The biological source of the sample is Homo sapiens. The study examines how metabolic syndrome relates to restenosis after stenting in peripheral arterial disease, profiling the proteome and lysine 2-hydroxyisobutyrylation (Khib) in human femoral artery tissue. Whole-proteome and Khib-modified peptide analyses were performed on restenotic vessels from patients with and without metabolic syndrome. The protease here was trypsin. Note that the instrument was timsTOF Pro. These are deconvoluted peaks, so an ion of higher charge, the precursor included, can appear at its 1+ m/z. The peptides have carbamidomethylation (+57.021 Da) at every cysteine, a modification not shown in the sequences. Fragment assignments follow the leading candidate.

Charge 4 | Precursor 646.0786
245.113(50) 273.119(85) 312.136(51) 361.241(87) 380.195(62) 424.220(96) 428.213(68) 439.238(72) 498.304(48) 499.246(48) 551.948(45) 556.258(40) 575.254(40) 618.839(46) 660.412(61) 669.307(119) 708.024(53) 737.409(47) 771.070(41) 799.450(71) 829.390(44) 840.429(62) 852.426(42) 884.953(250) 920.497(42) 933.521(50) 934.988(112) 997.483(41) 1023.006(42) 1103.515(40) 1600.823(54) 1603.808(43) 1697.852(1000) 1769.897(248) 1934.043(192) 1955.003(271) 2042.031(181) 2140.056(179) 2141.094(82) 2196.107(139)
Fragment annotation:
361.241,y3
498.304,y4
1600.823,y13
1697.852,y14
884.953,y15++
1955.003,y17
2042.031,y18
2196.107,y20
273.119,b3
840.429,y14-H2O++
380.195,internal LEH
What it could be:
* SGQLGPSSVAPSFRPEDELEHLTK (fairly confident)
Molecular formula: C112H177N31O39
Calculated monoisotopic mass: 2580.2820 Da
Error: +1.3 ppm
Explained intensity: 52%
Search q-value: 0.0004
From protein: Lipoma-preferred partner (LPP, Q93052)
Protein positions: 375-398
Protein's organism: Homo sapiens
Precursor neutral mass: 2580.285 Da
Cleavage: one end was not made by the enzyme